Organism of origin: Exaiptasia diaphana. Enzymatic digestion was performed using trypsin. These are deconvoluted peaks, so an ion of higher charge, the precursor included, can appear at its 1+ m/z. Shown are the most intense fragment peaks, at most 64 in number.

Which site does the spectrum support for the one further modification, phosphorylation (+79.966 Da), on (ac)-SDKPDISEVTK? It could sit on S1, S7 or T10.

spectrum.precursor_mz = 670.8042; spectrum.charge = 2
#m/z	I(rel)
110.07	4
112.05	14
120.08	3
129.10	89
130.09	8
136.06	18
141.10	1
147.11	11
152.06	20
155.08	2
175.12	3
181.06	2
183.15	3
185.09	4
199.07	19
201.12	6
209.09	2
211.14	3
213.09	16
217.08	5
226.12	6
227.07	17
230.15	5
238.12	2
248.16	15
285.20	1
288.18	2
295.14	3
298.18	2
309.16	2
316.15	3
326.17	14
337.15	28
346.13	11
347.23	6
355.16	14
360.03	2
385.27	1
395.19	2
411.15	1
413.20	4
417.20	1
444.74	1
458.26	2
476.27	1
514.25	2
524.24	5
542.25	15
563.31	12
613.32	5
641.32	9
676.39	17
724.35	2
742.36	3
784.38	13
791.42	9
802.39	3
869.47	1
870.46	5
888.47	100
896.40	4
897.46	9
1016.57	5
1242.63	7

With the modification at S1, the peptide reads (ac)-S(ph)DKPDISEVTK. Supporting ion data: y5 at 563.31, y6 at 676.39 and y8 at 888.47. Fit: S1, not S7. Modification at S1 explains y2 at 248.16, y6 at 676.39 and y8 at 888.47; modification at T10 does not.

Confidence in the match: 0.99
Labelled peaks: 888.47 y8; 129.10 y1-H2O; 227.07 b2-H3PO4; 676.39 y6; 542.25 int(PDISE); 248.16 y2; 326.17 int(PDI); 355.16 b3-H3PO4; 563.31 y5; 147.11 y1; 641.32 int(PDISEV); 791.42 y7; 130.09 y1-NH3; 347.23 y3; 1016.57 y9; 870.46 y8-H2O; 230.15 y2-H2O; 413.20 int(PDIS); 896.40 b8-H3PO4; 316.15 int(DIS); 458.26 y4-H2O; 417.20 int(SEVT); 476.27 y4; 444.74 y8²⁺